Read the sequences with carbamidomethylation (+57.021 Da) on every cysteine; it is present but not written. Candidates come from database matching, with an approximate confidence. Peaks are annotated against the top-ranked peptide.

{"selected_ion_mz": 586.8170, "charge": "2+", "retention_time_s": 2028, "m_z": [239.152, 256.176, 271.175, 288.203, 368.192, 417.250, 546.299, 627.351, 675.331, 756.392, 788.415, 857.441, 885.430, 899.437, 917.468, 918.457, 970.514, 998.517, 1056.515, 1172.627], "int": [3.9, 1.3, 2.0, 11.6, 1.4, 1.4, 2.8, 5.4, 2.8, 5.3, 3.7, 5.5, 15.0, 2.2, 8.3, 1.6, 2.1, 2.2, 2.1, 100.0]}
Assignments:
239.15	b2-NH3
256.18	b2
271.18	y2-NH3
288.20	y2
368.19	b3-NH3
417.25	y3
546.30	y4
627.35	b5
675.33	y5
756.39	b6
788.42	y6
857.44	a7
885.43	b7
899.44	y7-H2O
917.47	y7
998.52	b8
1056.52	y8-NH3
1172.63	parent
Proposed peptide: VRELEEELR - 99%
PTMs: none; Formula: C49H85N15O18; Theoretical neutral mass: 1171.6197 Da; Intensity explained: 98%; Bonds covered: 7 of 8; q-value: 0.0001; Observed mass: 1171.619 Da; Stretches of unproven order: V1-R2

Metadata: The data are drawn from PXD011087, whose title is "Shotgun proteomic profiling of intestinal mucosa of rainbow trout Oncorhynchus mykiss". The sample under study is from Oncorhynchus mykiss. The sample: material: posterior intestinal mucosa; treatment: mock exposure (sterile tryptic soya broth); time: 3 days post exposure; extract: FASP tryptic digest. Proteolysis was carried out with trypsin. Spectrometer: TripleTOF 5600.